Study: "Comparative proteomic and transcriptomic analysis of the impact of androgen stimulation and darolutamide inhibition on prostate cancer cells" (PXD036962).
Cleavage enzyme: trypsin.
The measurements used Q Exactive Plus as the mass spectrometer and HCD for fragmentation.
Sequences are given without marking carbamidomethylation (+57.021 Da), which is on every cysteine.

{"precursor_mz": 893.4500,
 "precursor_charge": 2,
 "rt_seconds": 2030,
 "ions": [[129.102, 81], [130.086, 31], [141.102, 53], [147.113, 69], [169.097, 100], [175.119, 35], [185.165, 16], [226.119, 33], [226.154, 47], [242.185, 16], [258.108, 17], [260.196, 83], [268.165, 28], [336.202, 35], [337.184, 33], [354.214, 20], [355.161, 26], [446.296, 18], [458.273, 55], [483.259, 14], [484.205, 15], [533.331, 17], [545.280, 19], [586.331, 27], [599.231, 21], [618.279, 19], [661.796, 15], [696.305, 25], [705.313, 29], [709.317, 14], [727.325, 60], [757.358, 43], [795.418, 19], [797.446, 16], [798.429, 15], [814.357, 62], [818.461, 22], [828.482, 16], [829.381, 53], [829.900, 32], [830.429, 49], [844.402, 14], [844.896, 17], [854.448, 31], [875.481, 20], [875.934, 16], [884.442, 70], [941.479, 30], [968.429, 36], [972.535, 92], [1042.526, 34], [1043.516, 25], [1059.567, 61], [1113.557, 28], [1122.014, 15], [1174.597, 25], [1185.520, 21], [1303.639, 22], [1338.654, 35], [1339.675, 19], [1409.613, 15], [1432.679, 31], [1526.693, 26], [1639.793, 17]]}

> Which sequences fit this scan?
#1 KPQEEDSPGPSTSSVLK: almost certain

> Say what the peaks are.
129.10 (y1-18), 130.09 (y1-17), 147.11 (y1), 226.12 (int. PQ), 226.15 (b2), 242.19 (y2-18), 258.11 (int. QE), 260.20 (y2), 336.20 (b3-18), 337.18 (b3-17), 354.21 (b3), 355.16 (int. PQE), 446.30 (y4), 483.26 (b4), 484.21 (int. PQEE), 533.33 (y5), 599.23 (int. PQEED), 618.28 (b12-18^2), 661.80 (b13-18^2), 705.31 (b14-18^2), 709.32 (b6-18), 727.33 (b6), 814.36 (b7), 818.46 (y8), 875.48 (y9), 884.44 (p-18^2), 968.43 (b9), 972.54 (y10), 1059.57 (y11), 1174.60 (y12), 1303.64 (y13), 1409.61 (b14-18), 1432.68 (y14), 1526.69 (b15), 1639.79 (b16)